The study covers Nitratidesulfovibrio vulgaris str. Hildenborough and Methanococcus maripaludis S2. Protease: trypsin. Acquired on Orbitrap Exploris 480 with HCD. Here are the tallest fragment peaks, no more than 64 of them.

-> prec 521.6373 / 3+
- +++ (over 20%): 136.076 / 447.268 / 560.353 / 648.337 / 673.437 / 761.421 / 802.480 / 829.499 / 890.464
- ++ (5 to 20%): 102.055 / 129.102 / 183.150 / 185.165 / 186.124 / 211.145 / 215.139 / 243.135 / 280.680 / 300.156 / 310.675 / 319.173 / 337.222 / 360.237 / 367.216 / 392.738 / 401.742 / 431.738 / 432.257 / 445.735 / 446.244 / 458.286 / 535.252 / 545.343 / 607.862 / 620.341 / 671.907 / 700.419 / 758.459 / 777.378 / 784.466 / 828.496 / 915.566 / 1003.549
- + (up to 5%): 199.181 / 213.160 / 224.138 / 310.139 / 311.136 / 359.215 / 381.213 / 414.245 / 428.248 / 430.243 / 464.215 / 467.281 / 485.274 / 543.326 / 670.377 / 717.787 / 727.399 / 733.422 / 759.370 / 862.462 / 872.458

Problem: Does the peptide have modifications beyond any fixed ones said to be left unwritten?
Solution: No modifications to list.

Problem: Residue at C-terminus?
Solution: That is lysine (K).

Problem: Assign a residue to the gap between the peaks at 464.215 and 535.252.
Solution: Spacing 71.037 -> alanine (A), residue mass 71.037.

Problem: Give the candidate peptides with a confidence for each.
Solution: YGKDAILEILSGRK (99%)

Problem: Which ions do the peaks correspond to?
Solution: 560.353 is y5 | 447.268 is y4 | 890.464 is b8 | 648.337 is b6 | 673.437 is y6 | 802.480 is y7 | 136.076 is imm(Y) | 761.421 is b7 | 700.419 is y13++ | 102.055 is imm(E) | 129.102 is y1-H2O | 360.237 is y3 | 1003.549 is b9 | 535.252 is b5 | 280.680 is y5++ | 915.566 is y8 | 337.222 is y6++ | 445.735 is b8++ | 607.862 is y11++ | 392.738 is y7-H2O++ | 243.135 is int. LE | 784.466 is y7-H2O | 458.286 is y8++ | 620.341 is a6 | 671.907 is y12++ | 186.124 is int. GK | 300.156 is int. DAI | 215.139 is int. LE-CO | 401.742 is y7++ | 464.215 is b4 | 543.326 is y5-NH3 | 381.213 is b7++ | 872.458 is b8-H2O | 467.281 is y13+++ | 430.243 is y4-NH3 | 224.138 is y4++ | 414.245 is int. LSGR | 733.422 is a7 | 428.248 is int. KDAI